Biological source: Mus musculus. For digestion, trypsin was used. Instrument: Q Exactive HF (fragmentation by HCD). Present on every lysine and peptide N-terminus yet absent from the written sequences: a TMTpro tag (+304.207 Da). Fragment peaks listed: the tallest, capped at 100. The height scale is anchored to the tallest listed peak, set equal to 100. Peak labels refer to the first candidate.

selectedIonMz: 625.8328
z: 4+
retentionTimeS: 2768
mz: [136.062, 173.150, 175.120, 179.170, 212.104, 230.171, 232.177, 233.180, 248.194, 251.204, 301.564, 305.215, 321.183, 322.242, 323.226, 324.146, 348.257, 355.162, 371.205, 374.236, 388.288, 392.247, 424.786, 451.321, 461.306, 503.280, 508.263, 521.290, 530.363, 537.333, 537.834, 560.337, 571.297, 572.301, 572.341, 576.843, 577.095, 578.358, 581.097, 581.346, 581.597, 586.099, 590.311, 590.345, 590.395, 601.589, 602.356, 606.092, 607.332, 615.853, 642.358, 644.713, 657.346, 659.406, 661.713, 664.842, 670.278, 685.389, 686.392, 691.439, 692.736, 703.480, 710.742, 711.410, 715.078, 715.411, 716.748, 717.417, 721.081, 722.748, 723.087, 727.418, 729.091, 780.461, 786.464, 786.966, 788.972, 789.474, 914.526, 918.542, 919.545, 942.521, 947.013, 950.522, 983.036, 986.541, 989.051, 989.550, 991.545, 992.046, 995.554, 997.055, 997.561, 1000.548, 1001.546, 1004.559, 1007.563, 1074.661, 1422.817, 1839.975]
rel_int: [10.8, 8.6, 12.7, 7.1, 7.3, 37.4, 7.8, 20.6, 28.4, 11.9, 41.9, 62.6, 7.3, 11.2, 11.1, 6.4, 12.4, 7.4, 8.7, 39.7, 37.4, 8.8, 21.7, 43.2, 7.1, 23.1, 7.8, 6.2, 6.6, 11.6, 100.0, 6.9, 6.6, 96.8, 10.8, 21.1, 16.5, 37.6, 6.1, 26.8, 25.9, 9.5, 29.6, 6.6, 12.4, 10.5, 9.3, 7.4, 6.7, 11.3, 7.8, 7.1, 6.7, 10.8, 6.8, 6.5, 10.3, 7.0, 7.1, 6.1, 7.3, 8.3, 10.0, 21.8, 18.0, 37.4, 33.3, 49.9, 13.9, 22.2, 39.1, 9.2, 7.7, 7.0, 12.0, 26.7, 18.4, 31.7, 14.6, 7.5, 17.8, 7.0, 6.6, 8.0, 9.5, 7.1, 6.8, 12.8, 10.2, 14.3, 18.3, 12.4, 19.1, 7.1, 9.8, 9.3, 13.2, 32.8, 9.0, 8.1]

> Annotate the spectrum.
451.32 = y1 +K | 424.79 = y4++ +QLR | 1074.66 = y6 +PE | 537.83 = y6++ | 602.36 = y7++ +E | 578.36 = y9+++ +PK | 590.40 = y2-NH3 | 703.48 = y3-NH3 | 503.28 = b2-H3PO4 | 670.28 = b3-H3PO4 | 664.84 = b6-H3PO4++ | 305.22 = intact tag

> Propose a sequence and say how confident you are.
S(ph)ES(ph)PKEPEQLRK [high]

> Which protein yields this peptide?
Heterogeneous nuclear ribonucleoprotein A1 (Hnrnpa1, P49312), residues 4 to 15.

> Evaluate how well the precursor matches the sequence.
theoretical_mz=625.8312; error=+2.6 ppm.